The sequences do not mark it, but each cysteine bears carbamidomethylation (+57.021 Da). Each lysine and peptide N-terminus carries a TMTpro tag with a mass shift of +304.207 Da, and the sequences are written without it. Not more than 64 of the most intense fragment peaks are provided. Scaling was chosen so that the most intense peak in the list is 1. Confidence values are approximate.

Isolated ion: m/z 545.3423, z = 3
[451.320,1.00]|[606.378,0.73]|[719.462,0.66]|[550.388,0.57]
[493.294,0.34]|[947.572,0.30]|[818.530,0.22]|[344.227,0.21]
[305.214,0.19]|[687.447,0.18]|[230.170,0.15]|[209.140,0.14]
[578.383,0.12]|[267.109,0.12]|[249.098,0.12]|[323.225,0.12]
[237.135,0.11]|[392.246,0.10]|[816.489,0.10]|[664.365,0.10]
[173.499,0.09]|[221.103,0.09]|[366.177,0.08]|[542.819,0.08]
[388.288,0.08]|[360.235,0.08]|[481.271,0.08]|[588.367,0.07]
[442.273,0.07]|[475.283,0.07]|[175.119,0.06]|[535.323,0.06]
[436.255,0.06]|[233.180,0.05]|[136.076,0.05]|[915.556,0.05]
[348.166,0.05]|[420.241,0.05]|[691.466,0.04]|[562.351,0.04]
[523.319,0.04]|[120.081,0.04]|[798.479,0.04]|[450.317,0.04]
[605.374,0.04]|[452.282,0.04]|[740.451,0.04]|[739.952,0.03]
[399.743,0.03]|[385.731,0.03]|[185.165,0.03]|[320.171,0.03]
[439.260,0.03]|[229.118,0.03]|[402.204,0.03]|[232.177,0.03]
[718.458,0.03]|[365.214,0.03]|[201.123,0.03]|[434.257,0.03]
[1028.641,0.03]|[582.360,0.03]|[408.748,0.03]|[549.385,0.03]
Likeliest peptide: STILVEHVK (almost certain, 99%)
Modifications: only the fixed ones
Theoretical neutral mass: 1633.0060 Da
Mass error: -0.6 ppm
Backbone bonds with an ion: 8 of 8
Protein match: Zinc finger protein 483 (Zfp483, A6KDV6)
Location: 696-704
Taxon: Rattus norvegicus
Measured neutral mass: 1633.005 Da
Order not shown by the fragments: none
Assignments: 201.12 -> VE-CO internal | 209.14 -> HV-CO internal | 229.12 -> VE internal | 237.14 -> HV internal | 249.10 -> EH-H2O internal | 267.11 -> EH internal | 305.21 -> cleaved tag | 344.23 -> y3^2 | 348.17 -> VEH-H2O internal | 366.18 -> VEH internal | 392.25 -> b1 | 399.74 -> y4-H2O^2 | 408.75 -> y4^2 | 451.32 -> y1 | 475.28 -> b2-H2O | 493.29 -> b2 | 542.82 -> b7^2 | 550.39 -> y2 | 578.38 -> a3 | 588.37 -> b3-H2O | 606.38 -> b3 | 687.45 -> y3 | 691.47 -> a4 | 719.46 -> b4 | 798.48 -> y4-H2O | 816.49 -> y4 | 818.53 -> b5 | 915.56 -> y5 | 947.57 -> b6 | 1028.64 -> y6

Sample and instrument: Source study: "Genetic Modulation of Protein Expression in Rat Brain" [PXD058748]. The sample under study is from Rattus norvegicus. Sample details: material: whole brain. Digestion: trypsin. Fragment spectra were generated by HCD and measured on Orbitrap Fusion.